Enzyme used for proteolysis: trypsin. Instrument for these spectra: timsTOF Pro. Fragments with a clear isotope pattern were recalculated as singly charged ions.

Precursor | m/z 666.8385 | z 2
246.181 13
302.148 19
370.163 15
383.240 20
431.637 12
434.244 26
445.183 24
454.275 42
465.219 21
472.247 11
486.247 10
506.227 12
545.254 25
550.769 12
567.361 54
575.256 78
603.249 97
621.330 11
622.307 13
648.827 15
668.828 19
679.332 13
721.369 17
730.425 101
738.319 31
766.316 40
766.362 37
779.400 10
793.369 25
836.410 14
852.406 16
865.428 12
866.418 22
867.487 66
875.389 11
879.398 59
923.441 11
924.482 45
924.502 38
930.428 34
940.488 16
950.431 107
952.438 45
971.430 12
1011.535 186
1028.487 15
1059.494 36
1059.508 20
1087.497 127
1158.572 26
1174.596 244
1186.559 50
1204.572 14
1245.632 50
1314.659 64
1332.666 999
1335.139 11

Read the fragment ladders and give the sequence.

Precursor m/z 666.8385 at 2+ works out to 1331.662 Da neutral mass.

Here is the y series, read from the C-terminus and starting from water plus a proton (19.018):
y2 246.181: +227.163 = perhaps K + V (order unknown)
y3 383.240: +137.059 = H
y4 454.275: +71.035 = A
y5 567.361: +113.086 = L/I
y6 730.425: +163.064 = Y
y7 867.487: +137.062 = H
y8 924.502: +57.015 = G
y9 1011.535: +87.033 = S
y10 1174.596: +163.061 = Y
y11 1245.632: +71.036 = A
From: last y ion; to: whole peptide (MH+); difference: 87.04 = S

The b series goes from the N-terminus, and its starting value is a proton (1.007):
b 603.249: +602.242 = an unread stretch
b 766.316: +163.067 = Y
b 879.398: +113.082 = L/I
b 950.431: +71.033 = A
b 1087.497: +137.066 = H
b 1186.559: +99.062 = V
MH+ less water exceeds the last b ion by 128.10, corresponding to K

Match: SAYSGHYIAHVK, calculated mass 1331.662 Da. Caveat: nothing in these steps tells L from I.

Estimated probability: 99%
Interpreted peaks: 246.181 = y2 | 383.240 = y3 | 434.244 = y7^2 | 445.183 = internal YSGH | 454.275 = y4 | 567.361 = y5 | 575.256 = a6 | 603.249 = b6 | 730.425 = y6 | 738.319 = a7 | 766.316 = b7 | 867.487 = y7 | 879.398 = b8 | 924.502 = y8 | 950.431 = b9 | 1011.535 = y9 | 1059.494 = a10 | 1087.497 = b10 | 1158.572 = a11 | 1174.596 = y10 | 1186.559 = b11 | 1245.632 = y11 | 1332.666 = precursor